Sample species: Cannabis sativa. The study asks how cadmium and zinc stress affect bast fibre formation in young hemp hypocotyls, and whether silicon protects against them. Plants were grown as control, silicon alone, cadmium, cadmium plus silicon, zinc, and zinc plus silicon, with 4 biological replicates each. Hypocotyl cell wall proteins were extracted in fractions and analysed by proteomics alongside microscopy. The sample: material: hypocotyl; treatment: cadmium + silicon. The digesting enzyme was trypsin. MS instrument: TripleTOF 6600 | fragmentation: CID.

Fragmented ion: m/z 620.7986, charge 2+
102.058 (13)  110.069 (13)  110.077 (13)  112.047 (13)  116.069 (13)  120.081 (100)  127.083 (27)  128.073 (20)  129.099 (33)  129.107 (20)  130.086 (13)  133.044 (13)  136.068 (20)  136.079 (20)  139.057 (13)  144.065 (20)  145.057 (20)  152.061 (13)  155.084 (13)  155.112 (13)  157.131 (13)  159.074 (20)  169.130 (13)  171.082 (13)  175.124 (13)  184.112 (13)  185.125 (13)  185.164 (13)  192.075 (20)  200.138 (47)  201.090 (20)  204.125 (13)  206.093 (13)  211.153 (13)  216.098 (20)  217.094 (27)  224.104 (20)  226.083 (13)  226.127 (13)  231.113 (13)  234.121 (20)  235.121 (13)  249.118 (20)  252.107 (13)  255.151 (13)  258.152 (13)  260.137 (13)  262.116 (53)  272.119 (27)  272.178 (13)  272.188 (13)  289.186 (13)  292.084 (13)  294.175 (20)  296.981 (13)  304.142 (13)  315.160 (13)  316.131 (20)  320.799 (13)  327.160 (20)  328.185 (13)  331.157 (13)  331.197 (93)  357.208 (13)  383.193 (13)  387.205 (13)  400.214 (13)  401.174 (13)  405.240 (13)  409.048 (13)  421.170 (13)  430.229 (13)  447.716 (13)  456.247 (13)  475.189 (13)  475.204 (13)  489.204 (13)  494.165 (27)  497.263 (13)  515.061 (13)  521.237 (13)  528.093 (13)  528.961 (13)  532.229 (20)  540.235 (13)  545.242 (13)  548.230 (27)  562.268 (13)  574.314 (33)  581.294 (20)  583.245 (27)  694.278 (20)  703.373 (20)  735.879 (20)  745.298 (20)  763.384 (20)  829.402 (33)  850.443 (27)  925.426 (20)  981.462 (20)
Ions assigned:
mz,ion
120.081,immonium F
331.197,y3
262.116,b2
574.314,y6
850.443,y8
234.121,a2
703.373,y7
130.086,y1-NH3
Best match: FNEFEGSVPSK
Confidence: very strong
PTMs: none; Formula: C56H81N13O19; Monoisotopic mass: 1239.5772 Da; Precursor neutral mass: 1239.583 Da; Residues whose order the peaks leave open: F1-N2, G6-V8, P9-K11